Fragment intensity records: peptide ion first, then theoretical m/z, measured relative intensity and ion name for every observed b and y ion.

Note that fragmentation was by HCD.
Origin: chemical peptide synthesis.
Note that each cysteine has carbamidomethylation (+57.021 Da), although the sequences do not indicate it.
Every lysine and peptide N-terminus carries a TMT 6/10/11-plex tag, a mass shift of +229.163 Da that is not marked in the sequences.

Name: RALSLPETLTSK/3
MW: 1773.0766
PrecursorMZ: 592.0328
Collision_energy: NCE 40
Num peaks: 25
193.6393 3 b1(2+)
229.1579 2 b2(2+)
285.6999 2 b3(2+)
329.2159 23 b4(2+)
376.2757 31 y1
385.7579 16 b5(2+)
386.2713 11 b1
434.2843 19 b6(2+)
457.3084 2 b2
463.3078 68 y2
498.8056 55 b7(2+)
502.7949 1 y7(2+)
549.3295 25 b8(2+)
564.3555 100 y3
570.3925 4 b3
605.8715 4 b9(2+)
657.4245 21 b4
677.4395 30 y4
770.5086 29 b5
778.4872 27 y5
867.5613 1 b6
907.5298 11 y6
996.6039 20 b7
1004.5825 10 y7
1097.6516 8 b8

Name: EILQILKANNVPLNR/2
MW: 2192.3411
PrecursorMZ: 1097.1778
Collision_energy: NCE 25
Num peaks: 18
175.1190 21 y1
359.2128 9 b1
472.2969 10 b2
499.2987 100 y4
585.3809 23 b3
598.3671 13 y5
712.4100 10 y6
713.4395 22 b4
804.9910 7 y12(2+)
826.5236 24 b5
848.0321 7 b11(2+)
897.4901 25 y8
918.0751 23 y14(2+)
939.6076 20 b6
1254.7479 13 y9
1296.8655 16 b7
1367.8320 19 y10
1695.0569 12 b11

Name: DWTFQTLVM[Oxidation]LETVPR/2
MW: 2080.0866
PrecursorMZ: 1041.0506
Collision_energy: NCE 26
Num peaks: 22
175.1190 6 y1
272.1717 71 y2
345.1971 100 b1
371.2401 20 y3
472.2878 59 y4
531.2765 43 b2
601.3304 16 y5
632.3242 49 b3
714.4145 16 y6
779.3926 30 b4
861.4499 25 y7
907.4511 41 b5
960.5182 27 y8
1073.6023 15 y9
1121.5829 26 b7
1174.6500 22 y10
1220.6512 27 b8
1302.7086 12 y11
1367.6866 5 b9
1449.7770 12 y12
1550.8247 6 y13
1736.9041 4 y14

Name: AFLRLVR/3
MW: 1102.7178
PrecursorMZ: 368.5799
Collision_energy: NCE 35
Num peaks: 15
175.1190 81 y1
194.1394 1 y3(2+)
272.1899 3 y4(2+)
274.1874 29 y2
301.2073 81 b1
328.7319 8 y5(2+)
359.2341 62 b4(2+)
387.2714 53 y3
402.2661 21 y6(2+)
415.7761 10 b5(2+)
448.2757 100 b2
543.3726 1 y4
561.3598 21 b3
656.4566 1 y5
803.5250 2 y6